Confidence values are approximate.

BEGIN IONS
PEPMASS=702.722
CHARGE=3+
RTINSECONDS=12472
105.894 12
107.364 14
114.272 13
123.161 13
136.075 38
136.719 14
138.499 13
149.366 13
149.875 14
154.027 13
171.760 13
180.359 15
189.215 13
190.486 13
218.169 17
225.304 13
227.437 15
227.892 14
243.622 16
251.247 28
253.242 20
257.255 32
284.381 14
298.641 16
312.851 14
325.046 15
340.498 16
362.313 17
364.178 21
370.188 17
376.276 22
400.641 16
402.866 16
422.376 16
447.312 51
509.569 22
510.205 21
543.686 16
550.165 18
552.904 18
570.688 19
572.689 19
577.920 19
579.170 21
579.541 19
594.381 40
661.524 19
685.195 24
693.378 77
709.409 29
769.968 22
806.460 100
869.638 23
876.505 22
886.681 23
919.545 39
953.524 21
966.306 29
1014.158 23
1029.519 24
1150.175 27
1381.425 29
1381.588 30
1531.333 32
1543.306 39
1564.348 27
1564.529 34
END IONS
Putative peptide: [TMT6plex]-TTGFGLIYDSLDFAK[TMT6plex] - 99%
Intensity explained: 26% | Cleavages seen: 7 of 14 | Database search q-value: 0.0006 | Source protein: Small ribosomal subunit protein eS24 (MGAL_10B046296, A0A8B6BL09) | Protein positions: 71-85 | Organism: Mytilus galloprovincialis | Measured neutral mass: 2105.144 Da | Stretches of unproven order: T1-G5, Y8-L11
Assignments: {"b6": 806.46, "b5": 693.38, "y2": 447.31, "y3": 594.38, "b7": 919.55, "imm(Y)": 136.08, "y4": 709.41, "y1": 376.28}

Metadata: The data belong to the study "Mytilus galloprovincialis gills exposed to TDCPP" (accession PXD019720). Species: Mytilus galloprovincialis. The sample: run type: fraction series; material: gills; mixed conditions: control, solvent control (acetone) and TDCPP 10 µg/L at 7 and 28 days; extract: high pH reversed-phase peptide fraction; fraction: fraction 6. The digesting enzyme was trypsin. Instrument used: LTQ Orbitrap Elite.